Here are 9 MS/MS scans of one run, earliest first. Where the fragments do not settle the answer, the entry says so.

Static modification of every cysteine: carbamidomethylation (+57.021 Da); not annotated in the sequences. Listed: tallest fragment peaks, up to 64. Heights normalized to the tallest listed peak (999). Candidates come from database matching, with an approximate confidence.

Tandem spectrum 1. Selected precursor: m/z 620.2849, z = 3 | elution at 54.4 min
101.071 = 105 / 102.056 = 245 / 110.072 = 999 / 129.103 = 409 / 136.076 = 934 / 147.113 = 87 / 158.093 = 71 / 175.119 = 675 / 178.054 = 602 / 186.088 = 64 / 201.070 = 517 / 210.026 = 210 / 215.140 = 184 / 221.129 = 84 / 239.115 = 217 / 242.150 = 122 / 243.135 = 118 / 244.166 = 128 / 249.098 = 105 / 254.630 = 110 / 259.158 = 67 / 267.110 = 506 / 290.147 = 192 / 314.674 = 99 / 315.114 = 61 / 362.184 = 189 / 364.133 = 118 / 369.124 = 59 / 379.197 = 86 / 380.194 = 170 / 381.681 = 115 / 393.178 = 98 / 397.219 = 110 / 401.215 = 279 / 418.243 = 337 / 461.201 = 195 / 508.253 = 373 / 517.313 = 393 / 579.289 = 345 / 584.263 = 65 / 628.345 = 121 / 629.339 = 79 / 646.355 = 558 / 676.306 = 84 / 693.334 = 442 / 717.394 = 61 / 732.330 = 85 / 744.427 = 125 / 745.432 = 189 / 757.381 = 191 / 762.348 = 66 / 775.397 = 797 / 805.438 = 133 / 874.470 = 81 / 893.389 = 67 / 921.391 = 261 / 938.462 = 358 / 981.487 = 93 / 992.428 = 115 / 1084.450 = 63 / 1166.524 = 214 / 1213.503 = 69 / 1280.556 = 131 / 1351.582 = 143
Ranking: unassigned

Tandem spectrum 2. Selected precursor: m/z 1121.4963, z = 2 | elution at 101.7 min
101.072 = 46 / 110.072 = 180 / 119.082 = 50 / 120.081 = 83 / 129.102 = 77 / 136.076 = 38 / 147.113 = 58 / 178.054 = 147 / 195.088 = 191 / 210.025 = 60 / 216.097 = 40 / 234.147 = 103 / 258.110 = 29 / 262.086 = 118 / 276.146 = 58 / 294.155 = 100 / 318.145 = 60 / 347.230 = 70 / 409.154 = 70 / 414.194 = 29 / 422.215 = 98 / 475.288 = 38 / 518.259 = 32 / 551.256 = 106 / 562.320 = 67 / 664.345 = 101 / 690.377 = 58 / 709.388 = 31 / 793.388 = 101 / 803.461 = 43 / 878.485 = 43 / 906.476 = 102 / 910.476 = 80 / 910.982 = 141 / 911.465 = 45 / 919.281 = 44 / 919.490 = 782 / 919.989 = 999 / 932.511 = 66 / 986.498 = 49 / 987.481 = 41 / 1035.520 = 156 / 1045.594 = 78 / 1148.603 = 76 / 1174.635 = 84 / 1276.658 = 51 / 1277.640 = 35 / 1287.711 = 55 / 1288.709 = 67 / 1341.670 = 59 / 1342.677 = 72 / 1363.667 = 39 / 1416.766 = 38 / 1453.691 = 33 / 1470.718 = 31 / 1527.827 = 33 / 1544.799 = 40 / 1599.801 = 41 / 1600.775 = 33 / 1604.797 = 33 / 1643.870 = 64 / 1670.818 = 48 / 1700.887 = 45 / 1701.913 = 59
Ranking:
* TCFYAEQ[+0.9840]GGQIYDEGYLVK | very low
* TCFYAEQGGQ[+0.9840]IYDEGYLVK | very low
Fragment ions for the leading candidate:
101.072 = 46 = immonium Q / 110.072 = 180 = n/a / 119.082 = 50 = n/a / 120.081 = 83 = immonium F / 129.102 = 77 = y_1-H2O / 136.076 = 38 = immonium Y / 147.113 = 58 = y_1 / 178.054 = 147 = n/a / 195.088 = 191 = n/a / 210.025 = 60 = n/a / 216.097 = 40 = n/a / 234.147 = 103 = n/a / 258.110 = 29 = n/a / 262.086 = 118 = b_2 / 276.146 = 58 = n/a / 294.155 = 100 = n/a / 318.145 = 60 = n/a / 347.230 = 70 = n/a / 409.154 = 70 = b_3 / 414.194 = 29 = n/a / 422.215 = 98 = n/a / 475.288 = 38 = n/a / 518.259 = 32 = n/a / 551.256 = 106 = n/a / 562.320 = 67 = y_5-NH3 / 664.345 = 101 = n/a / 690.377 = 58 = y_6-H2O / 709.388 = 31 = n/a / 793.388 = 101 = n/a / 803.461 = 43 = n/a / 878.485 = 43 = n/a / 906.476 = 102 = n/a / 910.476 = 80 = n/a / 910.982 = 141 = n/a / 911.465 = 45 = n/a / 919.281 = 44 = n/a / 919.490 = 782 = n/a / 919.989 = 999 = n/a / 932.511 = 66 = n/a / 986.498 = 49 = n/a / 987.481 = 41 = n/a / 1035.520 = 156 = n/a / 1045.594 = 78 = n/a / 1148.603 = 76 = n/a / 1174.635 = 84 = n/a / 1276.658 = 51 = n/a / 1277.640 = 35 = n/a / 1287.711 = 55 = n/a / 1288.709 = 67 = n/a / 1341.670 = 59 = y_12 / 1342.677 = 72 = y_12 13C / 1363.667 = 39 = n/a / 1416.766 = 38 = n/a / 1453.691 = 33 = y_13-NH3 / 1470.718 = 31 = y_13 / 1527.827 = 33 = n/a / 1544.799 = 40 = n/a / 1599.801 = 41 = n/a / 1600.775 = 33 = n/a / 1604.797 = 33 = n/a / 1643.870 = 64 = n/a / 1670.818 = 48 = n/a / 1700.887 = 45 = n/a / 1701.913 = 59 = n/a

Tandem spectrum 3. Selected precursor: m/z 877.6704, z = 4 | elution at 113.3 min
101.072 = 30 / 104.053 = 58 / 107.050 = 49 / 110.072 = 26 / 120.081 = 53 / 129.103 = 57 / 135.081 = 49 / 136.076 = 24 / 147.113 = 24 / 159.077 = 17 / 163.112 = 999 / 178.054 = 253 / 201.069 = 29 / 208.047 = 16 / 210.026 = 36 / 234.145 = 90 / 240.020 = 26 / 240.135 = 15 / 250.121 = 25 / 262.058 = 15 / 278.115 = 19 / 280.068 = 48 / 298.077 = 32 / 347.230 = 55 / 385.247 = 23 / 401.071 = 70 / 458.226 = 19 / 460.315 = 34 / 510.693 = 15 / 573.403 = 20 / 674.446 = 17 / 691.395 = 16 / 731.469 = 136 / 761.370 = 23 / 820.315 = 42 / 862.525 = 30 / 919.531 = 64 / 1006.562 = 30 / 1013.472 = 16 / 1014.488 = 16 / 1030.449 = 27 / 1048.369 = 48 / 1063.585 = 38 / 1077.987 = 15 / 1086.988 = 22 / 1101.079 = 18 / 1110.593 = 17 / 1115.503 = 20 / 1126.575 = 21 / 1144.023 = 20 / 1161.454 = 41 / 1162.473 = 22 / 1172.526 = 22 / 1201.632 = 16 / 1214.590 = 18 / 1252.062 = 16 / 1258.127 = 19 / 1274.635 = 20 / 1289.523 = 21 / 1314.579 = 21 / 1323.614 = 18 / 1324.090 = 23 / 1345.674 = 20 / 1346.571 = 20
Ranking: unassigned

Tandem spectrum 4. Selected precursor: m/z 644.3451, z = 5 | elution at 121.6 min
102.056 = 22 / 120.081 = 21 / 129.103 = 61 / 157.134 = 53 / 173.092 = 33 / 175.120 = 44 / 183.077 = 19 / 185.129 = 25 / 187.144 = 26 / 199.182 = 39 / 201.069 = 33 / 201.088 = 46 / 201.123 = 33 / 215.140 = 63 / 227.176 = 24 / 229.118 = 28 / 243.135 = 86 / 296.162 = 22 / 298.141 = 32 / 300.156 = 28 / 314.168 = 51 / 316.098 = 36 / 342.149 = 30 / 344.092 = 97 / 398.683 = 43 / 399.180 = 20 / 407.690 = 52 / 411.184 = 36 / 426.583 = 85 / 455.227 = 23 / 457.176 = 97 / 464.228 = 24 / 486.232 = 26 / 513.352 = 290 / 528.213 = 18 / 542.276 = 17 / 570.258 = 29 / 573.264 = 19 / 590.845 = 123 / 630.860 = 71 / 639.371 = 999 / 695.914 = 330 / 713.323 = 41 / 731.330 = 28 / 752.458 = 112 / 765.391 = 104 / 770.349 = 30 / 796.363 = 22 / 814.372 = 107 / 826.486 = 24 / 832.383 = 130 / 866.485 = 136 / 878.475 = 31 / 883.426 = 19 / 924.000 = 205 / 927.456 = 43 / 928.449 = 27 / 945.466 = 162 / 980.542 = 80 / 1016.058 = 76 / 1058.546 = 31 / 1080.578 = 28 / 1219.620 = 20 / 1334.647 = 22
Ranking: none found

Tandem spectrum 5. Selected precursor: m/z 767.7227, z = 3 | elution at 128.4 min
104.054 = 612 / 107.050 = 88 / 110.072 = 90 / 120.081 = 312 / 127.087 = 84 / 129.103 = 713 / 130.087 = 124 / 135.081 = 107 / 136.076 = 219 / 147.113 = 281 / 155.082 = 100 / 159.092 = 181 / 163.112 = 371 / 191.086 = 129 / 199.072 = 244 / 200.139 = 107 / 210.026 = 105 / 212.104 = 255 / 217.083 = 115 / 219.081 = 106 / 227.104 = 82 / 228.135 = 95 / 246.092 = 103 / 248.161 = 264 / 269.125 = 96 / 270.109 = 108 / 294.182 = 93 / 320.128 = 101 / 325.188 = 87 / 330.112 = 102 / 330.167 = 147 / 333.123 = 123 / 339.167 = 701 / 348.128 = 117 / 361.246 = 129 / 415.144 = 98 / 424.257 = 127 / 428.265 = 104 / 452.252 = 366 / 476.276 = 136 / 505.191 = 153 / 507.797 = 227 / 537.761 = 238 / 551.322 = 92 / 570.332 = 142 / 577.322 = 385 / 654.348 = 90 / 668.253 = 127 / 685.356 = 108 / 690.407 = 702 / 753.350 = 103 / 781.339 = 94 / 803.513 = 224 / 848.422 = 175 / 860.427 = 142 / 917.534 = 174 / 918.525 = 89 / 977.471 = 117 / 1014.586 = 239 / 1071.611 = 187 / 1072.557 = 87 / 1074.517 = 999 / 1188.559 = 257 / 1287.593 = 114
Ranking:
* K[+68.0262]IWCFGPDGTGPNILTDITK | moderate
Fragment ions:
104.054 = 612 = n/a / 107.050 = 88 = n/a / 110.072 = 90 = n/a / 120.081 = 312 = immonium F / 127.087 = 84 = n/a / 129.103 = 713 = y_1-H2O / 130.087 = 124 = y_1-NH3 / 135.081 = 107 = n/a / 136.076 = 219 = n/a / 147.113 = 281 = y_1 / 155.082 = 100 = n/a / 159.092 = 181 = immonium W / 163.112 = 371 = n/a / 191.086 = 129 = n/a / 199.072 = 244 = n/a / 200.139 = 107 = n/a / 210.026 = 105 = n/a / 212.104 = 255 = n/a / 217.083 = 115 = n/a / 219.081 = 106 = n/a / 227.104 = 82 = n/a / 228.135 = 95 = n/a / 246.092 = 103 = n/a / 248.161 = 264 = y_2 / 269.125 = 96 = int GPN / 270.109 = 108 = int GPD / 294.182 = 93 = n/a / 320.128 = 101 = n/a / 325.188 = 87 = int PNI / 330.112 = 102 = n/a / 330.167 = 147 = int LTD / 333.123 = 123 = n/a / 339.167 = 701 = n/a / 348.128 = 117 = n/a / 361.246 = 129 = y_3 / 415.144 = 98 = n/a / 424.257 = 127 = n/a / 428.265 = 104 = n/a / 452.252 = 366 = n/a / 476.276 = 136 = y_4 / 505.191 = 153 = n/a / 507.797 = 227 = y_9 2+ / 537.761 = 238 = n/a / 551.322 = 92 = n/a / 570.332 = 142 = n/a / 577.322 = 385 = y_5 / 654.348 = 90 = int PNILTD / 668.253 = 127 = n/a / 685.356 = 108 = n/a / 690.407 = 702 = y_6 / 753.350 = 103 = n/a / 781.339 = 94 = n/a / 803.513 = 224 = n/a / 848.422 = 175 = n/a / 860.427 = 142 = n/a / 917.534 = 174 = y_8 / 918.525 = 89 = n/a / 977.471 = 117 = n/a / 1014.586 = 239 = y_9 / 1071.611 = 187 = y_10 / 1072.557 = 87 = n/a / 1074.517 = 999 = n/a / 1188.559 = 257 = n/a / 1287.593 = 114 = b_11

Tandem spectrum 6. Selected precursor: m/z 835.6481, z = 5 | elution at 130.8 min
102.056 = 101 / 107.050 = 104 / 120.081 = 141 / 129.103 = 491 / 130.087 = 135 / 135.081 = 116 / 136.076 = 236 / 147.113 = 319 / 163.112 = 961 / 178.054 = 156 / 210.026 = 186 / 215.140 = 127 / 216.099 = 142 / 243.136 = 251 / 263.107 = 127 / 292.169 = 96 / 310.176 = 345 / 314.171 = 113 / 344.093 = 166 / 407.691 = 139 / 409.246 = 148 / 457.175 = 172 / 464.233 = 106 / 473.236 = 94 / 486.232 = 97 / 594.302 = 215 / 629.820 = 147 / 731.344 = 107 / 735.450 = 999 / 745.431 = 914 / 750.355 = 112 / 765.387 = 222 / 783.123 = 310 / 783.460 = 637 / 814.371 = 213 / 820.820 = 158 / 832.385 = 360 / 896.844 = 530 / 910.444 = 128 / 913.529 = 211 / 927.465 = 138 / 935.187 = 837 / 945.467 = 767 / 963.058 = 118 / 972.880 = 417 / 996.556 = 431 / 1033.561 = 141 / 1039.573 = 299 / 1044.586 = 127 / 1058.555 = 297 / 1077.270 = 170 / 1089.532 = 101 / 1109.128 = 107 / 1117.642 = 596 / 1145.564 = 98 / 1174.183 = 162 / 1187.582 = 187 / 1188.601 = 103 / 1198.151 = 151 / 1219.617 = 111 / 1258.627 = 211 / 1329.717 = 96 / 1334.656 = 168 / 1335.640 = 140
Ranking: unknown

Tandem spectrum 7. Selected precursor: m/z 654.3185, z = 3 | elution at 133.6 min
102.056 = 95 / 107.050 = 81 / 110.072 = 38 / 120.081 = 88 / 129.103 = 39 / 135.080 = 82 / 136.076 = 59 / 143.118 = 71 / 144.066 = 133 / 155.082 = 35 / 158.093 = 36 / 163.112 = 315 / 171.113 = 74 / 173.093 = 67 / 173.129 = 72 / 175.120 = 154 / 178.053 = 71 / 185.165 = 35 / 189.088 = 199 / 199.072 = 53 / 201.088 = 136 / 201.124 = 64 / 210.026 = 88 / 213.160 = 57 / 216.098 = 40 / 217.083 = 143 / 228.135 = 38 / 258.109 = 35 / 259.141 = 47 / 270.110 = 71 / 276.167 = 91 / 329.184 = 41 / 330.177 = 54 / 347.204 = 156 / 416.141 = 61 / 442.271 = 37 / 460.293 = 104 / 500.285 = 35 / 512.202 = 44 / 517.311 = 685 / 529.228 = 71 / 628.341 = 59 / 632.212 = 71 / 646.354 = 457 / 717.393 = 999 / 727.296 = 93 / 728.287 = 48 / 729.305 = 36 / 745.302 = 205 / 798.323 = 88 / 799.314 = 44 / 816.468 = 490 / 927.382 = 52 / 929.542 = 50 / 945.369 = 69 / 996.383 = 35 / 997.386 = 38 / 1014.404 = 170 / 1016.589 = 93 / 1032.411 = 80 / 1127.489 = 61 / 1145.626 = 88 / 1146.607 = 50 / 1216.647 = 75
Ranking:
* DTN[+0.9840]GENIAESLVAEGLATR | high
* DTNGEN[+0.9840]IAESLVAEGLATR | very low
Fragment ions for the leading candidate:
102.056 = 95 = immonium E / 107.050 = 81 = n/a / 110.072 = 38 = n/a / 120.081 = 88 = n/a / 129.103 = 39 = n/a / 135.080 = 82 = n/a / 136.076 = 59 = n/a / 143.118 = 71 = int VA-CO / 144.066 = 133 = n/a / 155.082 = 35 = int AT-H2O / 158.093 = 36 = y_1-NH3 / 163.112 = 315 = n/a / 171.113 = 74 = int VA / 173.093 = 67 = int AT / 173.129 = 72 = int SL-CO / 175.120 = 154 = y_1 / 178.053 = 71 = n/a / 185.165 = 35 = int LV-CO / 189.088 = 199 = a_2 / 199.072 = 53 = b_2-H2O / 201.088 = 136 = int AE / 201.124 = 64 = int SL / 210.026 = 88 = n/a / 213.160 = 57 = int LV / 216.098 = 40 = n/a / 217.083 = 143 = b_2 / 228.135 = 38 = int NI / 258.109 = 35 = int AEG / 259.141 = 47 = y_2-NH3 / 270.110 = 71 = n/a / 276.167 = 91 = y_2 / 329.184 = 41 = n/a / 330.177 = 54 = y_3-NH3 / 347.204 = 156 = y_3 / 416.141 = 61 = int N[+0.9840]GEN / 442.271 = 37 = y_4-H2O / 460.293 = 104 = y_4 / 500.285 = 35 = y_5-NH3 / 512.202 = 44 = n/a / 517.311 = 685 = y_5 / 529.228 = 71 = n/a / 628.341 = 59 = y_6-H2O / 632.212 = 71 = b_6 / 646.354 = 457 = y_6 / 717.393 = 999 = y_7 / 727.296 = 93 = b_7-H2O / 728.287 = 48 = b_7-NH3 / 729.305 = 36 = n/a / 745.302 = 205 = b_7 / 798.323 = 88 = b_8-H2O / 799.314 = 44 = b_8-NH3 / 816.468 = 490 = y_8 / 927.382 = 52 = b_9-H2O / 929.542 = 50 = y_9 / 945.369 = 69 = b_9 / 996.383 = 35 = n/a / 997.386 = 38 = n/a / 1014.404 = 170 = b_10-H2O / 1016.589 = 93 = y_10 / 1032.411 = 80 = b_10 / 1127.489 = 61 = b_11-H2O / 1145.626 = 88 = y_11 / 1146.607 = 50 = n/a / 1216.647 = 75 = y_12

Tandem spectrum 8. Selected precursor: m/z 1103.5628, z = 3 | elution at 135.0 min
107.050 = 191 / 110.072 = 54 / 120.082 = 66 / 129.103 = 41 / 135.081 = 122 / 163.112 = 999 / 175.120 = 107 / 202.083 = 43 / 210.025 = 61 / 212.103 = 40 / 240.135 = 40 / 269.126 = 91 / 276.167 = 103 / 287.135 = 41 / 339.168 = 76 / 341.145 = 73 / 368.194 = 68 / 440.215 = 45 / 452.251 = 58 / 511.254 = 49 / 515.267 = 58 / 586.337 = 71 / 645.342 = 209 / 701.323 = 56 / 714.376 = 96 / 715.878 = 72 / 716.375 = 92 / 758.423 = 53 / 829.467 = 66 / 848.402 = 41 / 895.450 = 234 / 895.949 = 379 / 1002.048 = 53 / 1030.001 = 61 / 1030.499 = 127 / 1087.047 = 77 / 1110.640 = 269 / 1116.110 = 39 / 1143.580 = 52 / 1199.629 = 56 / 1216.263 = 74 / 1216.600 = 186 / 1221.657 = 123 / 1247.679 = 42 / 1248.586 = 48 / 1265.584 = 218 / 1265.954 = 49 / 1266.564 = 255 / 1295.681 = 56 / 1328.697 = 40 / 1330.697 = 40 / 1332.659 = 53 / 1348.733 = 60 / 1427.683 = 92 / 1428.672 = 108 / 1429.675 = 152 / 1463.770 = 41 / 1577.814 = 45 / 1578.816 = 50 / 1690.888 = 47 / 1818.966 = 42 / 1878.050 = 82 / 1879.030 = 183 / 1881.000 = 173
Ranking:
* GAGTVFDAFPDQVAIQLNDTHPALAIPELMR at M+1 | high
Fragment ions:
107.050 = 191 = n/a / 110.072 = 54 = immonium H / 120.082 = 66 = immonium F / 129.103 = 41 = n/a / 135.081 = 122 = n/a / 163.112 = 999 = n/a / 175.120 = 107 = y_1 / 202.083 = 43 = n/a / 210.025 = 61 = n/a / 212.103 = 40 = n/a / 240.135 = 40 = n/a / 269.126 = 91 = b_4-H2O / 276.167 = 103 = n/a / 287.135 = 41 = b_4 / 339.168 = 76 = n/a / 341.145 = 73 = int PDQ / 368.194 = 68 = b_5-H2O / 440.215 = 45 = int PDQV / 452.251 = 58 = n/a / 511.254 = 49 = int PDQVA / 515.267 = 58 = b_6-H2O / 586.337 = 71 = n/a / 645.342 = 209 = y_5 / 701.323 = 56 = b_8-H2O / 714.376 = 96 = n/a / 715.878 = 72 = n/a / 716.375 = 92 = n/a / 758.423 = 53 = y_6 / 829.467 = 66 = y_7 / 848.402 = 41 = b_9-H2O / 895.450 = 234 = n/a / 895.949 = 379 = n/a / 1002.048 = 53 = y_18 2+ / 1030.001 = 61 = n/a / 1030.499 = 127 = n/a / 1087.047 = 77 = n/a / 1110.640 = 269 = y_10 / 1116.110 = 39 = n/a / 1143.580 = 52 = n/a / 1199.629 = 56 = n/a / 1216.263 = 74 = n/a / 1216.600 = 186 = n/a / 1221.657 = 123 = y_22 2+ / 1247.679 = 42 = y_11 / 1248.586 = 48 = n/a / 1265.584 = 218 = n/a / 1265.954 = 49 = n/a / 1266.564 = 255 = n/a / 1295.681 = 56 = n/a / 1328.697 = 40 = n/a / 1330.697 = 40 = y_24 2+ / 1332.659 = 53 = n/a / 1348.733 = 60 = y_12 / 1427.683 = 92 = n/a / 1428.672 = 108 = n/a / 1429.675 = 152 = n/a / 1463.770 = 41 = y_13 / 1577.814 = 45 = y_14 / 1578.816 = 50 = y_14 13C / 1690.888 = 47 = y_15 / 1818.966 = 42 = y_16 / 1878.050 = 82 = n/a / 1879.030 = 183 = n/a / 1881.000 = 173 = n/a

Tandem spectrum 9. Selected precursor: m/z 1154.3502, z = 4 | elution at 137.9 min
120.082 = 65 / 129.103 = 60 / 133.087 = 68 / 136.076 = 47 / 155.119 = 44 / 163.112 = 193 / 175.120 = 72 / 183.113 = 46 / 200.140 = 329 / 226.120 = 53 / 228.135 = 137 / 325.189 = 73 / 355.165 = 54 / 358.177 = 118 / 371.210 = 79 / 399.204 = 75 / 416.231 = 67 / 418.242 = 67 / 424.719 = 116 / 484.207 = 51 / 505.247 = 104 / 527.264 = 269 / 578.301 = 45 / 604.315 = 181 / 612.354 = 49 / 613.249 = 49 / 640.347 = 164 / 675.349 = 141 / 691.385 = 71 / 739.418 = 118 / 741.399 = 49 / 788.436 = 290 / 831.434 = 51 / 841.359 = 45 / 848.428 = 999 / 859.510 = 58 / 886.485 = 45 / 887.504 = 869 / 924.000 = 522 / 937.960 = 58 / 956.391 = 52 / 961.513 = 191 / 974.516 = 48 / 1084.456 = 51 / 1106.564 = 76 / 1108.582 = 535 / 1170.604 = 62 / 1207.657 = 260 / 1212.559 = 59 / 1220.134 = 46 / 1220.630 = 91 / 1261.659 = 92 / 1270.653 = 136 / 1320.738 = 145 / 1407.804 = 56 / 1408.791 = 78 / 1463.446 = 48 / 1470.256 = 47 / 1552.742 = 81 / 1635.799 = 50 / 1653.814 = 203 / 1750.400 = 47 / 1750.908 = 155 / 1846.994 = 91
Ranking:
* NIPPYFVALVPQEEELDDQKIQVTPPGFQLVFLPFADDKR at M+1 | low
* NIPPYFVALVPQEEELDDQKIQ[+0.9840]VTPPGFQLVFLPFADDKR | very low
* NIPPYFVALVPQ[+0.9840]EEELDDQKIQVTPPGFQLVFLPFADDKR | very low
* NIPPYFVALVPQEEELDDQ[+0.9840]KIQVTPPGFQLVFLPFADDKR | very low
Fragment ions for the leading candidate:
120.082 = 65 = immonium F / 129.103 = 60 = n/a / 133.087 = 68 = n/a / 136.076 = 47 = immonium Y / 155.119 = 44 = n/a / 163.112 = 193 = n/a / 175.120 = 72 = y_1 / 183.113 = 46 = n/a / 200.140 = 329 = a_2 / 226.120 = 53 = int PQ / 228.135 = 137 = b_2 / 325.189 = 73 = b_3 / 355.165 = 54 = int PQE / 358.177 = 118 = int PPY / 371.210 = 79 = n/a / 399.204 = 75 = int PPGF / 416.231 = 67 = n/a / 418.242 = 67 = y_3 / 424.719 = 116 = y_7 2+ / 484.207 = 51 = int PQEE / 505.247 = 104 = int PPYF / 527.264 = 269 = int PPGFQ / 578.301 = 45 = int PYFVA / 604.315 = 181 = int PPYFV / 612.354 = 49 = n/a / 613.249 = 49 = int PQEEE / 640.347 = 164 = int PPGFQL / 675.349 = 141 = int PPYFVA / 691.385 = 71 = int PYFVAL / 739.418 = 118 = n/a / 741.399 = 49 = n/a / 788.436 = 290 = n/a / 831.434 = 51 = n/a / 841.359 = 45 = n/a / 848.428 = 999 = y_7 / 859.510 = 58 = n/a / 886.485 = 45 = n/a / 887.504 = 869 = n/a / 924.000 = 522 = y_16 2+ / 937.960 = 58 = n/a / 956.391 = 52 = n/a / 961.513 = 191 = y_8 / 974.516 = 48 = y_17 2+ / 1084.456 = 51 = n/a / 1106.564 = 76 = n/a / 1108.582 = 535 = y_9 / 1170.604 = 62 = n/a / 1207.657 = 260 = y_10 / 1212.559 = 59 = n/a / 1220.134 = 46 = b_21 2+ / 1220.630 = 91 = b_21 2+ 13C / 1261.659 = 92 = y_33 3+ / 1270.653 = 136 = n/a / 1320.738 = 145 = y_11 / 1407.804 = 56 = n/a / 1408.791 = 78 = n/a / 1463.446 = 48 = n/a / 1470.256 = 47 = n/a / 1552.742 = 81 = n/a / 1635.799 = 50 = n/a / 1653.814 = 203 = n/a / 1750.400 = 47 = y_30 2+ / 1750.908 = 155 = y_30 2+ 13C / 1846.994 = 91 = y_16

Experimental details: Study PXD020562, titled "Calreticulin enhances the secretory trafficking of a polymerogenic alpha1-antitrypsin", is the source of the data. The biological source of the sample is Homo sapiens. Sample details: strain: Huh7.5; material: hepatoma cells; treatment: transfected with eYFP-ATZ; extract: GFP-Trap pull-down of eYFP-ATZ. Enzymatic digestion was performed using trypsin. Ion dissociation was performed by HCD.